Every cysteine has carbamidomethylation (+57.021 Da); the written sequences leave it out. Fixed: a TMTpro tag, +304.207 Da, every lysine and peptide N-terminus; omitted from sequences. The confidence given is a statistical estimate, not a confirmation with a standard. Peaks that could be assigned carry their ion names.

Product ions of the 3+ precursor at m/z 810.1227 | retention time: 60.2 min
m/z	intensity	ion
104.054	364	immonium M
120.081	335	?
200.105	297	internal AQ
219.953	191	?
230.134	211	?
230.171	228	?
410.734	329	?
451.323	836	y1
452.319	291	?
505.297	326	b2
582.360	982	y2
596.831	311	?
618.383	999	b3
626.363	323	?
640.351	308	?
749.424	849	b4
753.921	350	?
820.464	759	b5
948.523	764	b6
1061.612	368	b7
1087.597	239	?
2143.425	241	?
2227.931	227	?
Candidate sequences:
- EALMAQISTNIEQLMK, 99%
Modified residues: only the fixed ones; Molecular formula: C93[13C]14H184N22[15N]4O32S2; Calculated monoisotopic mass: 2427.3362 Da; Precursor mass error: +4.1 ppm; Bond coverage: 8 of 15; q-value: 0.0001; Residues the ladder does not order: E1-A2, S8-L14

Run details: The origin of the sample is Mus musculus. Experimental condition: material: medial prefrontal cortex. Proteins were digested with trypsin. Which instrument? Orbitrap Fusion Lumos.